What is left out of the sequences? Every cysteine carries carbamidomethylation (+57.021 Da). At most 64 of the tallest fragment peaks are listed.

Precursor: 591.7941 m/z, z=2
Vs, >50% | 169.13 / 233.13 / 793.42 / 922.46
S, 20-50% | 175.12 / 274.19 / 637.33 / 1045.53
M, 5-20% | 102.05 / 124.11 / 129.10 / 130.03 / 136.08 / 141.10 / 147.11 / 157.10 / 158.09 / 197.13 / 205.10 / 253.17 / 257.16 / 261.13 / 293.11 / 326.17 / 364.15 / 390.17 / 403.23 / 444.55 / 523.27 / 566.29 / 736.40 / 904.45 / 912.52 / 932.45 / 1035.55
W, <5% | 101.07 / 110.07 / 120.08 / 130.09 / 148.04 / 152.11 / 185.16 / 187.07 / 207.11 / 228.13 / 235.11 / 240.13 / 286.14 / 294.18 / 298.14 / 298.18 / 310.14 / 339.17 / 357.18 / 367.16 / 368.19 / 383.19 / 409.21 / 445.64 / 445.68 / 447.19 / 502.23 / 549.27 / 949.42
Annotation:
- 175.12: y1
- 274.19: y2
- 403.23: y3
- 566.29: y4
- 637.33: y5
- 736.40: y6
- 793.42: y7
- 922.46: y8
- 1035.55: y9
- 261.13: b2
- 390.17: b3
- 447.19: b4
- 158.09: y1-NH3
- 257.16: y2-NH3
- 549.27: y4-NH3
- 904.45: y8-H2O
- 197.13: b2-CH4SO
- 326.17: b3-CH4SO
- 383.19: b4-CH4SO
- 233.13: a2
- 129.10: int. GV-CO
- 157.10: int. GV
- 187.07: int. EG
- 207.11: int. AY-CO
- 228.13: int. GVA
- 235.11: int. AY
- 286.14: int. EGV
- 293.11: int. YE
- 357.18: int. EGVA
- 364.15: int. AYE
- 102.05: immonium E
- 136.08: immonium Y
Call: M(ox)IEGVAYEVR
Confidence: confident
Protein: Myosin-binding protein C, slow-type (MYBPC1, Q00872); Position in protein: 684-693; Taxon: Homo sapiens; Measured neutral mass: 1181.574 Da

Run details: Sample species: Homo sapiens. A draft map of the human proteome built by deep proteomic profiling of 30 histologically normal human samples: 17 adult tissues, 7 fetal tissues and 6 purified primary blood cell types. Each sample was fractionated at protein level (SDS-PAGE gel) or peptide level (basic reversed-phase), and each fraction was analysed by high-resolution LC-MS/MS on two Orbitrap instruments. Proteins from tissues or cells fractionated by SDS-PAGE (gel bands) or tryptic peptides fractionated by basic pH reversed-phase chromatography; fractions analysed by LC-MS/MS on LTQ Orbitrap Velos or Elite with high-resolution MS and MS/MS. The sample: clinical group: histologically normal; time: adult; material: esophagus; extract: SDS-PAGE gel protein fractionation; method: gel fractionation, LTQ Orbitrap Velos; fraction: 05. The sample was digested using trypsin. Fragmentation type: HCD.